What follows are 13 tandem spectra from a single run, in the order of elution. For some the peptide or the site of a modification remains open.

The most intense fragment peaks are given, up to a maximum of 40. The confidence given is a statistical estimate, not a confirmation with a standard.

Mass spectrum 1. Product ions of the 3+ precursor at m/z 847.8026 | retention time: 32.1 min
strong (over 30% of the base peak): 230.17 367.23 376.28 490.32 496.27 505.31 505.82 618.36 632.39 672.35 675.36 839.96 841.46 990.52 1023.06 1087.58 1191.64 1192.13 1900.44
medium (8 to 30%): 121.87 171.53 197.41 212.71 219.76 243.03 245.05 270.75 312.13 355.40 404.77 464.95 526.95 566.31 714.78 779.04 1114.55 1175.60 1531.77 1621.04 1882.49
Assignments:
| m/z | ion |
|---|---|
| 230.17 | whole tag |
| 367.23 | b1 |
| 376.28 | y1 |
| 490.32 | y2 |
| 496.27 | b2 |
| 505.31 | b5^2 |
| 505.82 | b5^2 13C |
| 618.36 | b7^2 |
| 632.39 | y4 |
| 839.96 | b11^2 |
| 841.46 | precursor-H2O^3 |
| 990.52 | b14^2 |
| 1023.06 | y15^2 |
| 1087.58 | y16^2 |
| 1531.77 | y12 |
Rank 1: (tmt)-HEVGK(tmt)PEISENTEAANK(tmt) isolated at M+1 (confident)
Share of listed intensity explained: 50%
Protein match: LIM zinc-binding domain-containing protein (LIMA1, A0ABI8ABU0)

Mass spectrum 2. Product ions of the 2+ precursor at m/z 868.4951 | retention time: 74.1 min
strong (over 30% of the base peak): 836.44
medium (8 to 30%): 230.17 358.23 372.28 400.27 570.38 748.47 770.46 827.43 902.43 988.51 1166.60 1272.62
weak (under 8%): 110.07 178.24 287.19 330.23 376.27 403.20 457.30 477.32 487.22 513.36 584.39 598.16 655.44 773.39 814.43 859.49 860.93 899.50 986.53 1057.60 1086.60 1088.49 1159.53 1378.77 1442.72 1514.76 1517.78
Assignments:
| m/z | ion |
|---|---|
| 230.17 | whole tag |
| 330.23 | a1 |
| 358.23 | b1 |
| 376.27 | y1 |
| 457.30 | b2 |
| 477.32 | y2 |
| 570.38 | b3 |
| 748.47 | y5 |
| 859.49 | precursor-H2O^2 |
| 988.51 | b7 |
| 1166.60 | y9 |
Rank 1: (tmt)-QVLSSEN(deam)SALTK(tmt) (confident)
Precursor mass error: -0.7 ppm
Share of listed intensity explained: 27%
Protein match: Complement C3 (C3, A0ABI8ASK7)

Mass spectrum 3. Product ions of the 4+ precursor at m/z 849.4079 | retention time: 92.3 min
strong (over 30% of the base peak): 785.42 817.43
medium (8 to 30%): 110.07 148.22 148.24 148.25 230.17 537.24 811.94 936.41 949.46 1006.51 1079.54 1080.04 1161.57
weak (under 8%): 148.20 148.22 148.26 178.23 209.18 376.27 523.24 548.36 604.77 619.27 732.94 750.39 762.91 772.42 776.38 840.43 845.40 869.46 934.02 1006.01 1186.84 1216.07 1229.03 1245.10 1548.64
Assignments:
| m/z | ion |
|---|---|
| 110.07 | H immonium |
| 230.17 | whole tag |
| 376.27 | y1 |
| 537.24 | b7^2 |
| 548.36 | y3 |
| 776.38 | b5 |
| 811.94 | y12^2 |
| 869.46 | y13^2 |
| 936.41 | b6 |
| 949.46 | y14^2 |
| 1006.01 | y15^2 |
| 1006.51 | y15^2 13C |
| 1079.54 | y16^2 |
| 1080.04 | y16^2 13C |
Rank 1: (tmt)-QMGTEC(cam)HYFIC(cam)DVGNREEVYQTAK(tmt) isolated at M+1 (probable)
Share of listed intensity explained: 35%
Protein match: Ketoreductase domain-containing protein (DHRS3, A0ABI8AP08)

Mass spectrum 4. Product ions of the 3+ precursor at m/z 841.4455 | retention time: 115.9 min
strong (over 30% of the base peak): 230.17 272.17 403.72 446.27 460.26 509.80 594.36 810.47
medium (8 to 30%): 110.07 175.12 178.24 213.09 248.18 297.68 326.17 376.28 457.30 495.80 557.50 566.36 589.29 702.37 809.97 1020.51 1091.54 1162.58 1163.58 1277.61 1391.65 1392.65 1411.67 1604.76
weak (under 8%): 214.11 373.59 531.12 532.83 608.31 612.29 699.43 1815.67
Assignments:
| m/z | ion |
|---|---|
| 110.07 | H immonium |
| 175.12 | y1 |
| 213.09 | int(PD) |
| 230.17 | whole tag |
| 297.68 | b4^2 |
| 326.17 | int(PDI) |
| 403.72 | b6^2 |
| 457.30 | b3 |
| 460.26 | b7^2 |
| 509.80 | b8^2 |
| 566.36 | a4 |
| 589.29 | y5 |
| 594.36 | b4 |
| 702.37 | y6 |
| 1020.51 | y9 |
| 1091.54 | y10 |
| 1162.58 | y11 |
| 1163.58 | y11 13C |
| 1277.61 | y12 |
| 1391.65 | y13 |
Rank 1: (tmt)-VAGHPDIVINN(deam)AAGNFISPTER (possible)

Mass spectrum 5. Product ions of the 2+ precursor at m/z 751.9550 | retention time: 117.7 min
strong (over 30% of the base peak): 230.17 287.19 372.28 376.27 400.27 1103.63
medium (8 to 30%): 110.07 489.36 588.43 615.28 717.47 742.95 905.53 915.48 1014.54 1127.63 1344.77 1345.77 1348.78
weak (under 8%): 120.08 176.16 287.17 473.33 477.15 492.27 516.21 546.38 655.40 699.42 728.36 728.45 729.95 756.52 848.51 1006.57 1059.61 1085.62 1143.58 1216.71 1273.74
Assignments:
| m/z | ion |
|---|---|
| 230.17 | whole tag |
| 287.19 | b1 |
| 372.28 | a2 |
| 376.27 | y1 |
| 400.27 | b2 |
| 489.36 | y2 |
| 516.21 | int(PTGME) |
| 588.43 | y3 |
| 615.28 | int(PTGMEV) |
| 655.40 | b5 |
| 717.47 | y4 |
| 742.95 | precursor-H2O^2 |
| 848.51 | y5 |
| 905.53 | y6 |
| 915.48 | b7 |
| 1006.57 | y7 |
| 1014.54 | b8 |
| 1085.62 | y8-H2O |
| 1103.63 | y8 |
| 1127.63 | b9 |
| 1216.71 | y9 |
Rank 1: (tmt)-GIPTGMEVLK(tmt) (confident)
Precursor mass error: +0.7 ppm
Share of listed intensity explained: 78%
Protein match: Sulfotransferase (LOC101088902, A0ABI7ZWZ8)

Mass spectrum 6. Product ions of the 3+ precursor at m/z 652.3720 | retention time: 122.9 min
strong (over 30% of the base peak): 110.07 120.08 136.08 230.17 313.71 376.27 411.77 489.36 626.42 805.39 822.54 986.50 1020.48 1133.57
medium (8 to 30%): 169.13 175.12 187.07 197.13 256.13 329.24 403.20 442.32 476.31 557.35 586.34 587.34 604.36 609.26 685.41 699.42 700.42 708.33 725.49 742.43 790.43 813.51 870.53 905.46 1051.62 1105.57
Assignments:
| m/z | ion |
|---|---|
| 110.07 | H immonium |
| 120.08 | F immonium |
| 169.13 | int(PV-CO) |
| 187.07 | int(AD) |
| 197.13 | int(PV) |
| 230.17 | whole tag |
| 313.71 | y3^2 |
| 329.24 | b1 |
| 376.27 | y1 |
| 411.77 | y5^2 |
| 476.31 | b2 |
| 489.36 | y2 |
| 587.34 | b3-NH3 |
| 604.36 | b3 |
| 626.42 | y3 |
| 725.49 | y4 |
| 790.43 | b5 |
| 822.54 | y5 |
| 905.46 | b6 |
| 1020.48 | b7 |
| 1105.57 | a8 |
| 1133.57 | b8 |
Rank 1: (tmt)-VFQADN(deam)DLPVHLK(tmt) (confident)
Precursor mass error: +0.6 ppm
Share of listed intensity explained: 65%
Protein match: Cytochrome c oxidase subunit 7A1, mitochondrial (SAMD13, A0ABI7ZTB0)

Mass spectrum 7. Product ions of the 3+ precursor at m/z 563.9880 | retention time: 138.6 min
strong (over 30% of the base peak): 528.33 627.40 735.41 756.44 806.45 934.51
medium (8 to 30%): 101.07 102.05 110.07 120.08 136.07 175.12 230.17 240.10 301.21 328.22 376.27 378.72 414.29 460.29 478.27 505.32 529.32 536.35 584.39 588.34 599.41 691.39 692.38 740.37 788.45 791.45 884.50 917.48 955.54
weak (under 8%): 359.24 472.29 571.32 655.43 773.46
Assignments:
| m/z | ion |
|---|---|
| 101.07 | Q immonium |
| 102.05 | E immonium |
| 120.08 | F immonium |
| 175.12 | y1 |
| 230.17 | whole tag |
| 301.21 | b1 |
| 359.24 | y3 |
| 414.29 | b2 |
| 460.29 | y4 |
| 528.33 | b3 |
| 571.32 | y5-NH3 |
| 588.34 | y5 |
| 599.41 | a4 |
| 627.40 | b4 |
| 735.41 | y6 |
| 756.44 | b5 |
| 788.45 | y7-H2O |
| 806.45 | y7 |
| 884.50 | b6 |
| 917.48 | y8-NH3 |
| 934.51 | y8 |
| 955.54 | b7 |
Rank 1: (tmt)-AINVEQAFQTIAR (confident)
Precursor mass error: +0.5 ppm
Share of listed intensity explained: 74%
Protein match: Ras-related protein Rab-7a (RAB7A, A0ABI7WWQ7)

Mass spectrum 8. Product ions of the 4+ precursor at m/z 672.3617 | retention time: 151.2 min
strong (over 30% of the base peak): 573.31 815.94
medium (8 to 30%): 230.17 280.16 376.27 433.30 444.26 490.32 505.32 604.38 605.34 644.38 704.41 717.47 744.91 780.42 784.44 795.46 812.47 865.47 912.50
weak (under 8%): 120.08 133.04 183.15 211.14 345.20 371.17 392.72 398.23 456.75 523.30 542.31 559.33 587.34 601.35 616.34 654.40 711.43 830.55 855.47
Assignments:
| m/z | ion |
|---|---|
| 230.17 | whole tag |
| 376.27 | y1 |
| 433.30 | y2 |
| 490.32 | y3 |
| 542.31 | b4 |
| 587.34 | y4-H2O |
| 605.34 | y4 |
| 704.41 | y5 |
| 784.44 | b6 |
| 855.47 | b7 |
| 912.50 | b8 |
Rank 1: (tmt)-GSPAELAGLEDEDIIIEVN(deam)GGK(tmt) isolated at M+1 (probable)
Share of listed intensity explained: 25%
Protein match: PDZ domain-containing protein (PDZK1, A0ABI7ZKX1)

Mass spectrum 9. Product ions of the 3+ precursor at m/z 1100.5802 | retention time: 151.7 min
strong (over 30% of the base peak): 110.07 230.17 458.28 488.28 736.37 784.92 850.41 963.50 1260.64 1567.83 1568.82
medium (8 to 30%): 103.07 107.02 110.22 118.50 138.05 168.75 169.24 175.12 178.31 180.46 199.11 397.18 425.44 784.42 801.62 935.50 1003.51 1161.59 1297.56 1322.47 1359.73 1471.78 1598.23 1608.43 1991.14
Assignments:
| m/z | ion |
|---|---|
| 110.07 | H immonium |
| 175.12 | y1 |
| 199.11 | int(PT) |
| 230.17 | whole tag |
| 458.28 | b2 |
| 488.28 | y4 |
| 736.37 | b4 |
| 784.42 | y15^2 |
| 784.92 | y15^2 13C |
| 850.41 | b5 |
| 935.50 | a6 |
| 963.50 | b6 |
| 1003.51 | y9 |
| 1161.59 | b8 |
| 1260.64 | y12 |
| 1359.73 | b10 |
| 1567.83 | y15 |
| 1568.82 | y15 13C |
Rank 1: (tmt)-LDYDNIPTVVFSHPPIGTVGLTEDEAIR isolated at M+2 (probable)
Share of listed intensity explained: 71%

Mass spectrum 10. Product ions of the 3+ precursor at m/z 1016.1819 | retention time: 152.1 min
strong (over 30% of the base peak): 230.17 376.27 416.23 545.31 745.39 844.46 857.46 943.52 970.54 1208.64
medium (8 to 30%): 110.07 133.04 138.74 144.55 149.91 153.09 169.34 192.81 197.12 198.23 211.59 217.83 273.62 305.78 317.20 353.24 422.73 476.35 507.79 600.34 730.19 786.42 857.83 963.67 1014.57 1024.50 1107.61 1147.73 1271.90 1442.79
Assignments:
| m/z | ion |
|---|---|
| 110.07 | H immonium |
| 133.04 | C(cam) immonium |
| 230.17 | whole tag |
| 317.20 | b1 |
| 545.31 | b3 |
| 600.34 | y5 |
| 745.39 | b5 |
| 786.42 | y6 |
| 844.46 | b6 |
| 857.46 | y7 |
| 943.52 | b7 |
| 970.54 | y8 |
| 1014.57 | b8 |
| 1107.61 | y9 |
| 1208.64 | y10 |
Rank 1: (tmt)-SIDAEVVAC(cam)SVDSQFTHLAWINTPR isolated at M+1 (confident)
Share of listed intensity explained: 58%
Protein match: thioredoxin-dependent peroxiredoxin (PRDX4, A0ABI7W0Z5)

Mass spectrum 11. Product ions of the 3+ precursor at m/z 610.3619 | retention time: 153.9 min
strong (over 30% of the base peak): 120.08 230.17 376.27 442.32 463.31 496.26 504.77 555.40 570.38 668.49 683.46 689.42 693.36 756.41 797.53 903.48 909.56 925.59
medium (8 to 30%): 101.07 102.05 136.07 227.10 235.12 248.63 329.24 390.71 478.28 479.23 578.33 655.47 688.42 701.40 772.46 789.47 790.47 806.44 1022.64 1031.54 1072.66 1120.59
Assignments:
| m/z | ion |
|---|---|
| 101.07 | Q immonium |
| 102.05 | E immonium |
| 120.08 | F immonium |
| 230.17 | whole tag |
| 235.12 | int(PH) |
| 248.63 | y4^2 |
| 329.24 | b1 |
| 442.32 | b2 |
| 479.23 | y4-NH3 |
| 496.26 | y4 |
| 555.40 | b3 |
| 668.49 | b4 |
| 756.41 | y6 |
| 797.53 | b5 |
| 903.48 | y7 |
| 925.59 | b6 |
| 1031.54 | y8 |
| 1072.66 | b7 |
Rank 1: (tmt)-VILLEQFFLPHSR isolated at M+1 (confident)
Share of listed intensity explained: 51%
Protein match: FAD dependent oxidoreductase domain-containing protein (PIPOX, A0ABI8ALK1)

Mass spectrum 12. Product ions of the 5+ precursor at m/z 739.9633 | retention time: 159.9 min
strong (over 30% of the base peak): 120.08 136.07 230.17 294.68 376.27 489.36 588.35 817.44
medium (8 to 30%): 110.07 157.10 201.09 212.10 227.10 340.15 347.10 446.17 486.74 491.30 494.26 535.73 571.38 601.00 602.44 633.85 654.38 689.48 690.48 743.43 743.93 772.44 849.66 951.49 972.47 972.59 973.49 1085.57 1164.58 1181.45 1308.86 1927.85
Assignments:
| m/z | ion |
|---|---|
| 120.08 | F immonium |
| 136.07 | Y immonium |
| 201.09 | int(AE) |
| 227.10 | int(EP) |
| 230.17 | whole tag |
| 294.68 | y3^2 |
| 376.27 | y1 |
| 446.17 | int(PSNM(ox)) |
| 491.30 | y2 |
| 494.26 | int(PPGIE) |
| 588.35 | y3 |
| 654.38 | b4 |
| 772.44 | y5 |
| 817.44 | b5 |
| 1164.58 | b8 |
Rank 1: (tmt)-NPVNYFAEVEQMAFDPSNM(ox)PPGIEPSPDK(tmt) isolated at M+1 (unlikely); alternatively (tmt)-NPVNYFAEVEQM(ox)AFDPSNMPPGIEPSPDK(tmt) isolated at M+1 (unlikely); alternatively (tmt)-NPVNYFAEVEQMAFDPSNMPP(ox)GIEPSPDK(tmt) isolated at M+1 (unlikely)
These differ only in where the modification sits.
Protein match: Catalase (CAT, A0ABI7Z787)

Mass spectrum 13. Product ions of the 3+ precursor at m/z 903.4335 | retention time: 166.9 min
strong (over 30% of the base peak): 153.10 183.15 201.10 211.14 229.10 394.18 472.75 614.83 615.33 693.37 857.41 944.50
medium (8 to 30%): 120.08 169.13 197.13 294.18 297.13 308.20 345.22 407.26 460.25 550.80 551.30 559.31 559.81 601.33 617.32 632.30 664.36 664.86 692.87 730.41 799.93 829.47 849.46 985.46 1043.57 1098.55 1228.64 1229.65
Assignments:
| m/z | ion |
|---|---|
| 120.08 | F immonium |
| 345.22 | y3 |
| 460.25 | y4 |
| 601.33 | b6-H2O |
| 632.30 | y6 |
| 857.41 | y8 |
| 985.46 | y9 |
| 1098.55 | y10 |
Rank 1: LFTSGIDLMDMASDILQPQGDDVAR (probable)
Precursor mass error: -1.7 ppm
Share of listed intensity explained: 17%
Protein match: Enoyl-CoA hydratase 1 (ECH1, A0ABI8AAK7)

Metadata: Sample from Felis catus. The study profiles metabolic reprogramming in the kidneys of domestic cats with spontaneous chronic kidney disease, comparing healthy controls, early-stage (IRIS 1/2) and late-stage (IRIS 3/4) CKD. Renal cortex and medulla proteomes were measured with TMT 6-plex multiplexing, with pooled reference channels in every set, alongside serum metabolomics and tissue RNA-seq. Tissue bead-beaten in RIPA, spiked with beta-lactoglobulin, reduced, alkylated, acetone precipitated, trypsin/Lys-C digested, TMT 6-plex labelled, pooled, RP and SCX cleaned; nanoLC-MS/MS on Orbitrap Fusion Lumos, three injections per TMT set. Sample conditions: material: kidney cortex. Cleavage enzyme: trypsin. Tandem mass spectra were obtained on Orbitrap Fusion Lumos.